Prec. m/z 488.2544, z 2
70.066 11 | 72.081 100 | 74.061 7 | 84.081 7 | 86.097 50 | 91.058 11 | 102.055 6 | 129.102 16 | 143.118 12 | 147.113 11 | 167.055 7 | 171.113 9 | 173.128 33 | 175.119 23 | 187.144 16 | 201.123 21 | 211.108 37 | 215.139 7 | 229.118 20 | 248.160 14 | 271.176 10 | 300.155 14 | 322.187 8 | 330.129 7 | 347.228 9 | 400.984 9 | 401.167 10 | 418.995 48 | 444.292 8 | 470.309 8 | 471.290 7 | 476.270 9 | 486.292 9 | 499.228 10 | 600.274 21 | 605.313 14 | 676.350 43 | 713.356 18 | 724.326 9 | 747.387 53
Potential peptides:
  [Acetyl]-SVAAEEVTK, very strong
Mods: acetylation on the N-terminus
Molecular formula: C41H70N10O17
Monoisotopic mass: 974.4920 Da
Cleavages seen: 7 of 8
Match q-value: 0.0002
Taxon: Candidatus Nitrosocaldus
Observed mass: 974.494 Da
Residues whose order the peaks leave open: S1-V2
Fragment annotation: 72.081 -> immonium V, 74.061 -> immonium T, 84.081 -> immonium K-NH3, 102.055 -> a1+, 129.102 -> y1-H2O+, 143.118 -> internal VA-CO, 147.113 -> y1+, 171.113 -> internal VA, 201.123 -> a2+, 211.108 -> b2-H2O+, 229.118 -> b2+, 248.160 -> y2+, 300.155 -> b3+, 330.129 -> internal AEE, 347.228 -> y3+, 401.167 -> internal AAEE, 476.270 -> y4+, 605.313 -> y5+, 676.350 -> y6+, 747.387 -> y7+

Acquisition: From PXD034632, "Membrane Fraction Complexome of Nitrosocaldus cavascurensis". Organism: Candidatus Nitrosocaldus cavascurensis. Sample conditions: material: cell membrane fraction; medium: freshwater medium with 1 mM ammonium chloride and 1 mM pyruvate; setting: bioreactor batch culture at 68 °C, pH 7.0; extract: n-dodecyl-beta-D-maltoside solubilized membrane proteins, blue-native PAGE gel bands. The protease used was trypsin. Data were collected on Q Exactive HF. The software merged each recognised isotope cluster into one peak at charge 1.